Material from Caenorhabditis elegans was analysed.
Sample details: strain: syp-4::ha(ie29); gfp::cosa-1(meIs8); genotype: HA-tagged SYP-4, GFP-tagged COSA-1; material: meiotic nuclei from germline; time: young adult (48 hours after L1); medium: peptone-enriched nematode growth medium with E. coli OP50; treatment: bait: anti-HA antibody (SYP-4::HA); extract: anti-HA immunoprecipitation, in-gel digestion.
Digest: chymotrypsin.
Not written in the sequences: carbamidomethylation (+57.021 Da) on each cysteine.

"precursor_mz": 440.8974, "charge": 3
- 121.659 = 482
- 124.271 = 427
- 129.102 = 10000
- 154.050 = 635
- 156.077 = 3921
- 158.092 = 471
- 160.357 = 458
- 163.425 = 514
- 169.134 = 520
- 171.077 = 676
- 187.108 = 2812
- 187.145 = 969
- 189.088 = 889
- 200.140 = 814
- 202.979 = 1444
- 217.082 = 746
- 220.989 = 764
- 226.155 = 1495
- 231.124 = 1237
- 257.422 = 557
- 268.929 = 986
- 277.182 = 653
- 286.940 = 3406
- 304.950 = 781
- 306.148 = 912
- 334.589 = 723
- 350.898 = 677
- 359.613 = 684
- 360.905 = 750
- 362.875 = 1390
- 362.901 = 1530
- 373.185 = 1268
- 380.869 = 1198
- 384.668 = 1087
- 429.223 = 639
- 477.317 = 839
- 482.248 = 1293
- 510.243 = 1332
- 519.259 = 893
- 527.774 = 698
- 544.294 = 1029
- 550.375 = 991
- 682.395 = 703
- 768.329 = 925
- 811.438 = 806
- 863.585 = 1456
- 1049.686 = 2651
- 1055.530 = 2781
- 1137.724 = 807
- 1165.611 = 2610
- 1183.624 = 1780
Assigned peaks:
  156.077 y1
  277.182 y4^2
  682.395 y5
  811.438 y6
  217.082 b2
  373.185 b3
  510.243 b4
  768.329 b6
  384.668 b6^2
  519.259 b8^2
  1165.611 b9
  544.294 y8-NH3^2
  189.088 a2
  482.248 a4
Interpretation: SERHEEIRKH (99%)
Modifications: none
Monoisotopic mass: 1319.6694 Da
Precursor error: +0.7 ppm
Share of listed intensity explained: 27%
Protein's organism: Caenorhabditis elegans
Measured neutral mass: 1319.670 Da
Cleavage: one end was not made by the enzyme
Stretches of unproven order: S1-E2, I7-R8